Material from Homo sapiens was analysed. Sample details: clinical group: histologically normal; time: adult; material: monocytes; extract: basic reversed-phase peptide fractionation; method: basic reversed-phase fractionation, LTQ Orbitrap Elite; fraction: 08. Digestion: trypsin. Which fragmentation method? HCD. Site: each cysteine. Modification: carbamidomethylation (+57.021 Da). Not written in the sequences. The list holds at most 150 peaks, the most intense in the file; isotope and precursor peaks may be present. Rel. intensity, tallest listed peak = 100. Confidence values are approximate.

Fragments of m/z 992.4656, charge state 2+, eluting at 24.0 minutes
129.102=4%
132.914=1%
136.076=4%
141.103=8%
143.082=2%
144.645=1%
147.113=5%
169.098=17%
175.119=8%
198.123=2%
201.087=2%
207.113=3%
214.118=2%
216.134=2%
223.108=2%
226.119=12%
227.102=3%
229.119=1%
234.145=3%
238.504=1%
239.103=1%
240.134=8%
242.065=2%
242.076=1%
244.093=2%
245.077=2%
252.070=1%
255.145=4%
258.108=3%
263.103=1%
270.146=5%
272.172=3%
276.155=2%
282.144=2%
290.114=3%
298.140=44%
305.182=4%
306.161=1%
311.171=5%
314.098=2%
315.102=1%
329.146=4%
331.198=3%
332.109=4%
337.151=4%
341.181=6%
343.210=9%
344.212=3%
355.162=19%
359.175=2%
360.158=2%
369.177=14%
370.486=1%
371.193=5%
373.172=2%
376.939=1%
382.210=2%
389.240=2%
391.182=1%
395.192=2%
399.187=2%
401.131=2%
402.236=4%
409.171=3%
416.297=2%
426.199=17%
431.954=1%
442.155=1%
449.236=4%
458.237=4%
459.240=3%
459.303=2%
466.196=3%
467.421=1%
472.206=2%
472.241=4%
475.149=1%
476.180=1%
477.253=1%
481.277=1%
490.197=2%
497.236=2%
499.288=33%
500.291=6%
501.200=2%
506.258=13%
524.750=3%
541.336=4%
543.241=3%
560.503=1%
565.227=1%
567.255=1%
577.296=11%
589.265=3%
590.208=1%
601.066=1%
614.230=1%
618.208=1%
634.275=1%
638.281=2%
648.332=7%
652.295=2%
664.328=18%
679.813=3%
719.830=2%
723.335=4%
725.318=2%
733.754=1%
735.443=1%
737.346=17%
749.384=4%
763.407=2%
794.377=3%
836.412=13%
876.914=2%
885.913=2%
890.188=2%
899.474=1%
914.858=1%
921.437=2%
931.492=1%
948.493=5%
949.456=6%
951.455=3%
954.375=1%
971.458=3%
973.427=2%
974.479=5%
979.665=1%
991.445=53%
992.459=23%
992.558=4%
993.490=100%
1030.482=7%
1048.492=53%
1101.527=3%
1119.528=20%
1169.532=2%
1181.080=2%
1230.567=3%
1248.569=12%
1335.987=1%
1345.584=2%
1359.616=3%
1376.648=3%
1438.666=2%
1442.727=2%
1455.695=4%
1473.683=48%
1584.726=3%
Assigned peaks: y1 = 147.113, y2 = 234.145, y3 = 305.182, y5 = 449.236, y6 = 506.258, y7 = 577.296, y8 = 648.332, y9 = 749.384, y10 = 836.412, y12 = 1048.492, y12(2+) = 524.750, y13 = 1119.528, y14 = 1248.569, y16 = 1473.683, y16(2+) = 737.346, y19(2+) = 885.913, y20(2+) = 921.437, b1 = 143.082, b2 = 214.118, b3 = 311.171, b4 = 382.210, y1-H2O = 129.102, y2-H2O = 216.134, y12-H2O = 1030.482, y13-H2O = 1101.527, y14-H2O = 1230.567, y15-NH3 = 1359.616, y15-H2O(2+) = 679.813, y17-H2O = 1584.726, y19-H2O(2+) = 876.914, int AP-CO = 141.103, int AP = 169.098, int PQ-CO = 198.123, int AE = 201.087, int PQ = 226.119, int EP = 227.102, int APA = 240.134, int QE = 258.108, int PAE = 298.140, int QEA = 329.146, int EPQ-H2O = 337.151, int EPQ = 355.162, int APAE = 369.177, int PAEP = 395.192, int AEPQ = 426.199, int PDSTA = 472.206, int PDSTAA = 543.241, int PQEAPD = 638.281, int PAEPQE = 652.295
Leading candidate: [Carbamyl]-VAPAEPQEAPDSTAAGGSASK (confidence 99%)
Modified residues: carbamylation on the N-terminus
Calculated mass: 1982.9181 Da
Error: -0.7 ppm
Share of listed intensity explained: 48%
Species: Homo sapiens
Precursor neutral mass: 1982.917 Da
Residues the ladder does not order: P6-Q7, P10-D11, G17-S18